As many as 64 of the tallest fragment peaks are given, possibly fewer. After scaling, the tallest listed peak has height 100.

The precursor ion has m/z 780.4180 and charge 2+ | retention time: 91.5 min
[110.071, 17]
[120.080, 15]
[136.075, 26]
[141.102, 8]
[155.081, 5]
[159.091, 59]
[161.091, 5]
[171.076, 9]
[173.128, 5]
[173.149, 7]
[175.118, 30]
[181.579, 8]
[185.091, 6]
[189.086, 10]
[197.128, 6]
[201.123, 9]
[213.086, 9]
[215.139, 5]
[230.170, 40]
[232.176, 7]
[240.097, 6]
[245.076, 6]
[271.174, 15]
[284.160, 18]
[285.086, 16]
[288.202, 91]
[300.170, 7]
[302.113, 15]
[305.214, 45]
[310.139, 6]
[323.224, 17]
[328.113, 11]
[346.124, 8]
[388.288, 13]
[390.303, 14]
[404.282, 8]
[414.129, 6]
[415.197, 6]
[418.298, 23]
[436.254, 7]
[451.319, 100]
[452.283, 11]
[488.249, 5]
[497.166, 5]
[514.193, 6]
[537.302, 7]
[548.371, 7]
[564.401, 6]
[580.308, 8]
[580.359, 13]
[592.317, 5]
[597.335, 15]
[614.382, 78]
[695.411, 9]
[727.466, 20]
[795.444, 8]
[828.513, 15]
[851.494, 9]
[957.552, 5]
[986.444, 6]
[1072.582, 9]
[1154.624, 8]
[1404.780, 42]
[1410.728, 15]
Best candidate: TSIWDETLYK[TMTpro]
Confidence in the match: firm
PTMs: a TMTpro tag on K10; Calculated mass: 1558.8204 Da; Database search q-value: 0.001; Residues the ladder does not order: T1-S2, I3-W4
Fragment annotation:
y1 451.319
y2 614.382
imm W 159.091
cleaved tag 305.214
imm Y 136.075
y3 727.466
b3-H2O 284.160
y4 828.513
internal-DET-H2O 328.113
b2 189.086
y6 1072.582
b2-H2O 171.076
internal-DET 346.124
internal-IWD 415.197
a2 161.091
b4 488.249
y5 957.552

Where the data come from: In terms of species, the sample is from Mus musculus. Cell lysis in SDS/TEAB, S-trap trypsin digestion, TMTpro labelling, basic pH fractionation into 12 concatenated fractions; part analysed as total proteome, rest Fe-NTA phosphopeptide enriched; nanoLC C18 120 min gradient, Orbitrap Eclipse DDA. The sample: material: chondrocytes; extract: total protein (unenriched); fraction: 10. Proteins were digested with trypsin.